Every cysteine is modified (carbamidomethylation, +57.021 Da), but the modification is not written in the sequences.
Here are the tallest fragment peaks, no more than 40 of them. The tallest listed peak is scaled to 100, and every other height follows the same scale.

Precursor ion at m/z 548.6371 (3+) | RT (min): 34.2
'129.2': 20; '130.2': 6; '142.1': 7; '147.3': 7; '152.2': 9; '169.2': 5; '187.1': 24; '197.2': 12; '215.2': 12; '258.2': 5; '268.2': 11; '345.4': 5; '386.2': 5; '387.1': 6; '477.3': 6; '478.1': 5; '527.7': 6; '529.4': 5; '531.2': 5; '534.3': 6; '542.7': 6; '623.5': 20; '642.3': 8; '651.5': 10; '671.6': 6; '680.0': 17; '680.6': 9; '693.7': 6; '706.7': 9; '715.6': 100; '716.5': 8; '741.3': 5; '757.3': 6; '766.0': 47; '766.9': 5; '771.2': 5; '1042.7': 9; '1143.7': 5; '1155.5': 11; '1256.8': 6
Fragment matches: y1 at 147.3; y6++ at 345.4; y11++ at 623.5; y12++ at 680.0; y13++ at 715.6; y13+++ at 477.3; y14++ at 766.0; b2 at 215.2; b12 at 1256.8; b2-H2O at 197.2; b3-H2O at 268.2; a2 at 187.1; y1-H2O or y2-H2O++ at 129.2; y13-H2O++ or y13-NH3++ at 706.7; precursor-H2O+++ at 542.7
Hits:
1. LTALGRDEVGDELKK: secure, 99%
Mods: none
Calculated mass: 1642.8890 Da
Error: +0.3 ppm
Intensity explained: 65%
Protein: DNA gyrase subunit A (gyrA, A0A1P8QMZ6)
Protein's organism: Methylorubrum extorquens

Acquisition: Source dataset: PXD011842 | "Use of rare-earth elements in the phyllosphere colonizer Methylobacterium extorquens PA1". Species sampled: Methylorubrum extorquens PA1. Sample details: strain: PA1; material: bacterial cells. Proteolysis was carried out with trypsin. How were the spectra acquired? On Orbitrap Fusion, using HCD. Fragment tolerance: 0.5 m/z.